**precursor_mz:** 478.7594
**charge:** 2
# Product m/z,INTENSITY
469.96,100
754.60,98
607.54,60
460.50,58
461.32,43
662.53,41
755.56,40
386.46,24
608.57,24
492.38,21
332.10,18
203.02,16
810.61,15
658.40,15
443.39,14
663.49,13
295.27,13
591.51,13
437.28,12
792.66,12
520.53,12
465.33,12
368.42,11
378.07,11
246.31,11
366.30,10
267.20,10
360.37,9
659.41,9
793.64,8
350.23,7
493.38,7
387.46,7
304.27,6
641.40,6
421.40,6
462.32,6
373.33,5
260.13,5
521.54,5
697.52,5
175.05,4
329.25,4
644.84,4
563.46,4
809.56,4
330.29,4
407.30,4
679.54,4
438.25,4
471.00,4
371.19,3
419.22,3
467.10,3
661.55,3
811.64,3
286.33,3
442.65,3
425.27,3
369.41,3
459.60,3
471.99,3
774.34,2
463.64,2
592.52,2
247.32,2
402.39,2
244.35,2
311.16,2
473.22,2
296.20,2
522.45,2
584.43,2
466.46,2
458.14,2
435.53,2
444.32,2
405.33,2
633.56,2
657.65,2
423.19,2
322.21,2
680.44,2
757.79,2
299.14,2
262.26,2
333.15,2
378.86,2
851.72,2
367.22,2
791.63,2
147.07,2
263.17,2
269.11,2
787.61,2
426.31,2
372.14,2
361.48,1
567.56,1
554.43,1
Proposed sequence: DSFSFLLK, probability 0.99
Formula: C46H69N9O13
Matched intensity: 44%
Bond coverage: 7 of 7
Stretches of unproven order: none
Assignments: 373.33 is y3+ +LLK, 520.53 is y4+ +F, 607.54 is y5+ +S, 754.60 is y6+ +F, 378.07 is y6++, 421.40 is y7++ +S, 350.23 is b3+ +DSF, 437.28 is b4+ +S, 584.43 is b5+ +F, 697.52 is b6+ +L, 810.61 is b7+ +L, 419.22 is b4-H2O+, 679.54 is b6-H2O+, 469.96 is precursor-H2O++, 438.25 is b4+ isotope, 521.54 is y4+ isotope, 608.57 is y5+ isotope, 680.44 is b6-H2O+ isotope, 755.56 is y6+ isotope, 811.64 is b7+ isotope

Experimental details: Sample source (organism): Selaginella moellendorffii. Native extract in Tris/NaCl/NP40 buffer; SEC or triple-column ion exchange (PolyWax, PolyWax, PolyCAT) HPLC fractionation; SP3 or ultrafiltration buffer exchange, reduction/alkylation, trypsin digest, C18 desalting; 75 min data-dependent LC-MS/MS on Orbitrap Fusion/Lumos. The sample: run type: fraction series; material: green tissue; extract: native protein extract, size exclusion chromatography; fraction: SEC fraction 05. The protease used was trypsin. Analysis was carried out on Orbitrap Fusion Lumos. Fragment tolerance: 0.5 m/z.